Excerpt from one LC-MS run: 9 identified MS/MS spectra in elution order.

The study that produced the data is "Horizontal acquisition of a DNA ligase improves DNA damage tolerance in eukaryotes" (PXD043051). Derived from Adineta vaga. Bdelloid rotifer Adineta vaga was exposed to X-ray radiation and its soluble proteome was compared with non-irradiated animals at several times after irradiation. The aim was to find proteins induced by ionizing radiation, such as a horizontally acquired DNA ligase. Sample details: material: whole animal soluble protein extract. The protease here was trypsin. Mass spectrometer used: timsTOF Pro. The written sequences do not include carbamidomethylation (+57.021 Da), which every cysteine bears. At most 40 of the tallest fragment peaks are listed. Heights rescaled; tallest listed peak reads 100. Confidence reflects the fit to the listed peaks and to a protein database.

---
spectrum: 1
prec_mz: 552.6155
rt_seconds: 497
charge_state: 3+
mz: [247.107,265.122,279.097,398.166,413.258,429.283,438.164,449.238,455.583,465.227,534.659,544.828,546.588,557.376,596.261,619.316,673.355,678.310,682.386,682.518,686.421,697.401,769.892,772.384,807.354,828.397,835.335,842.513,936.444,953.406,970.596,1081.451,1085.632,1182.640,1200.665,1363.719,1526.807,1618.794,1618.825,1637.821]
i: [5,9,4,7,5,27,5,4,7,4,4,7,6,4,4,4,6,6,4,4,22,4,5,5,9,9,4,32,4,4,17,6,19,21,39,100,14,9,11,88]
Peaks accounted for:
- y4, 429.28
- y5, 557.38
- y6, 686.42
- y8, 842.51
- y9, 970.60
- y10, 1085.63
- y11, 1200.67
- y12, 1363.72
- y13, 1526.81
- y11-H2O, 1182.64
- y12-H2O^2, 673.36
- b3-H2O, 438.16
- b8-NH3, 953.41
- b9-H2O, 1081.45
- a2, 265.12
- internal YD, 279.10
Best match: EYYDDKGVEKPGKK - confident, 99%

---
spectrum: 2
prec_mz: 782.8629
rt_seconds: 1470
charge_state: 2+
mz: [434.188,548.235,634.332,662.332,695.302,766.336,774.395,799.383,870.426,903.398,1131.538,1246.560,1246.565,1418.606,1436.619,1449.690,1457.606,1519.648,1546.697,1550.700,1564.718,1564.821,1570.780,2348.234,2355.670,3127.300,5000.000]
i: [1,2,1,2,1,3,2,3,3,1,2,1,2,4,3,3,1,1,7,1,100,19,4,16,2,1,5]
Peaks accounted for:
- y4, 434.19
- y5, 548.24
- y6, 695.30
- y7, 766.34
- y8, 903.40
- y12, 1449.69
- b5, 662.33
- b6, 799.38
- b7, 870.43
- b9, 1131.54
- b10, 1246.56
- b12, 1418.61
- a5, 634.33
- parent, 1564.72
Best match: DRYNLHAFNDGDK - probable, 90%

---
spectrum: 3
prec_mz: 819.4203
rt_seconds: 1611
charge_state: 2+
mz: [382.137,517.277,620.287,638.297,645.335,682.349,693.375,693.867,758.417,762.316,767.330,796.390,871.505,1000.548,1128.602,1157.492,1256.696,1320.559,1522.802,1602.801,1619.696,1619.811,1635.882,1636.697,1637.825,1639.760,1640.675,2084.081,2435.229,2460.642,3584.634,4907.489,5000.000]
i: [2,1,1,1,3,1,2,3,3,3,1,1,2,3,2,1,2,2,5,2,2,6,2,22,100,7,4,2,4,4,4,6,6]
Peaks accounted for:
- y4, 517.28
- y5, 645.34
- y6, 758.42
- y7, 871.51
- y8, 1000.55
- y9, 1128.60
- y10, 1256.70
- y11^2, 693.38
- y12, 1522.80
- b3, 382.14
- b5, 638.30
- b6, 767.33
- b5-H2O, 620.29
- parent, 1637.83
Best match: DHEKQELIQLNDR - probable, 90%

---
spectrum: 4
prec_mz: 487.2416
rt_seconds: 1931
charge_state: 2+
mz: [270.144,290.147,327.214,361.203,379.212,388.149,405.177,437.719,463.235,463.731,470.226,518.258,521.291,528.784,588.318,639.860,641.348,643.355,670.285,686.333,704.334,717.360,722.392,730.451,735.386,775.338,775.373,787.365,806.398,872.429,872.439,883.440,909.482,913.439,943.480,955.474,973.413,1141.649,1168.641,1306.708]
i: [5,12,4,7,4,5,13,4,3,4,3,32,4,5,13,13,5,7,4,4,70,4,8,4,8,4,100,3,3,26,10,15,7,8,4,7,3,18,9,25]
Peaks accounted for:
- y2, 290.15
- y3, 405.18
- y4, 518.26
- y5, 704.33
- y6, 775.37
- y7, 872.43
- b3, 270.14
- y3-NH3, 388.15
- y5-H2O, 686.33
Best match: TPAWIDDR - confident, 99%

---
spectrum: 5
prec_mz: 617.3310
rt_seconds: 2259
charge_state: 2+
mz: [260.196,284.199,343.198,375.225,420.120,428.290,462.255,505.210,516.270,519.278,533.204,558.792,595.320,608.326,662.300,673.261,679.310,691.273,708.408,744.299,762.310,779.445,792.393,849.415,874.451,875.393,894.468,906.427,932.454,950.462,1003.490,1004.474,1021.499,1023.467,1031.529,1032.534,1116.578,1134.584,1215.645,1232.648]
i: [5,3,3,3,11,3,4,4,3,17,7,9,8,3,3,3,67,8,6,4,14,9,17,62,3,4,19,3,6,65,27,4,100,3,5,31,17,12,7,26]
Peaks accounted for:
- y2, 260.20
- y3, 375.23
- y4, 462.26
- y5, 519.28
- y6, 679.31
- y7, 792.39
- y8, 849.42
- y9, 950.46
- y10, 1021.50
- y11, 1134.58
- b3, 284.20
- y9-H2O, 932.45
- y10-H2O, 1003.49
- y10-NH3, 1004.47
- y11-H2O, 1116.58
- y11-H2O^2, 558.79
- parent-H2O^2, 608.33
- internal LATG, 343.20
- internal CGSD, 420.12
Best match: VLATGICGSDLK - confident, 99%

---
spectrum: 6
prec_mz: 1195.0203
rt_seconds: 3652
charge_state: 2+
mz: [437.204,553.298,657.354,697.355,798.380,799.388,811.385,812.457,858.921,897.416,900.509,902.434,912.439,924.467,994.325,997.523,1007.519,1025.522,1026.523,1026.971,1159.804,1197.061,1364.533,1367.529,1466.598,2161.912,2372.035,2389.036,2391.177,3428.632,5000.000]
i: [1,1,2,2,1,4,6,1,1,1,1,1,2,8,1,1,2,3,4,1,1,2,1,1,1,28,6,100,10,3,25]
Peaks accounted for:
- y12, 1364.53
- y19, 2161.91
- b5, 553.30
- b7, 811.39
- b8, 924.47
- b9, 1025.52
- b9-H2O, 1007.52
- a9, 997.52
- parent, 2389.04
Best match: VQPDIEELTPNMEDNEDADSK - probable, 90%

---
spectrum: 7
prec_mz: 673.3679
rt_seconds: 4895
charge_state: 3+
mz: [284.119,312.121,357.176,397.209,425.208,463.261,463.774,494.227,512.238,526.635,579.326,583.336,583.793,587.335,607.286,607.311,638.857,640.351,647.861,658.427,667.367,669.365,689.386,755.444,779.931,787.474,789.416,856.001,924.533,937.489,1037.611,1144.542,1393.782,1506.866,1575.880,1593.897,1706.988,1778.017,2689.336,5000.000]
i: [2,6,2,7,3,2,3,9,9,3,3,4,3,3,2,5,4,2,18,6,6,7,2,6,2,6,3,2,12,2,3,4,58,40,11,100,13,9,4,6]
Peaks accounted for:
- y5, 658.43
- y6, 787.47
- y7, 924.53
- y8, 1037.61
- y9^2, 583.34
- y10^2, 647.86
- y11, 1393.78
- y12, 1506.87
- y13, 1593.90
- y14, 1706.99
- y15, 1778.02
- b3, 312.12
- b4, 425.21
- b5, 512.24
- y10-H2O^2, 638.86
- y13-H2O, 1575.88
- b5-H2O, 494.23
- b6-H2O, 607.31
- a4, 397.21
- parent-H2O^3, 667.37
- internal VEQ, 357.18
Best match: [-17.0265]-QEALSLVEQIHELELKR - confident, 99%

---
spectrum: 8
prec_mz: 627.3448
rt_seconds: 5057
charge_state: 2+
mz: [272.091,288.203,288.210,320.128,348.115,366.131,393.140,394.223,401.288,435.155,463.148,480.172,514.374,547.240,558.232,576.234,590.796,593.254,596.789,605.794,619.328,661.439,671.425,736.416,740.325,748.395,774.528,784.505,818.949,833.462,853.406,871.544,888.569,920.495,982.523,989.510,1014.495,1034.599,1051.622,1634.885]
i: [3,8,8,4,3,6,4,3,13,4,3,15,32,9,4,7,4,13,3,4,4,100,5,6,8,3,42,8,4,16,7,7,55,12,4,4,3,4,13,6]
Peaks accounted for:
- y2, 288.20
- y3, 401.29
- y4, 514.37
- y5, 661.44
- y6, 774.53
- y7, 888.57
- y8, 1051.62
- b3, 366.13
- b4, 480.17
- b5, 593.25
- b6, 740.33
- b7, 853.41
- y7-NH3, 871.54
- y8-NH3, 1034.60
- b3-H2O, 348.12
- b4-NH3, 463.15
- b5-NH3, 576.23
- internal DYN, 393.14
Best match: SDYNIFLILR - probable, 90%

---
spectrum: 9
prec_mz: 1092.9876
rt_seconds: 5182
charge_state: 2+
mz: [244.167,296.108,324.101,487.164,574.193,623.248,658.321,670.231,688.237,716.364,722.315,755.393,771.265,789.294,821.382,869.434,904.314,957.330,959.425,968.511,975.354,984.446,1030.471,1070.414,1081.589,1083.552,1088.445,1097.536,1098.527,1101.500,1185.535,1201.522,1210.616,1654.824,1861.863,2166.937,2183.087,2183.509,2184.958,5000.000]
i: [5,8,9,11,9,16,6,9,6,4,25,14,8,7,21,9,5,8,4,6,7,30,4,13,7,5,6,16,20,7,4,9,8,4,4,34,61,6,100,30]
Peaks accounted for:
- y5, 623.25
- y6, 722.32
- y7, 821.38
- y8, 984.45
- y9, 1097.54
- y10, 1210.62
- y16, 1861.86
- b2, 324.10
- b3, 487.16
- b4, 574.19
- b5, 688.24
- b6, 789.29
- b7, 904.31
- b8, 975.35
- b9, 1088.45
- b10, 1201.52
- b5-H2O, 670.23
- b8-H2O, 957.33
- b9-H2O, 1070.41
- a2, 296.11
- parent, 2184.96
Best match: CYYSNTDAIIYVVDSMDR - confident, 99%
Likely interfering peptide: CVGVLEWDAAIVNPEGIDPK (2+), giving y2 244.17, b6 658.32, y7 755.39, y8 869.43, b8 959.43, y9 968.51, b9 1030.47, y10 1081.59, b10 1101.50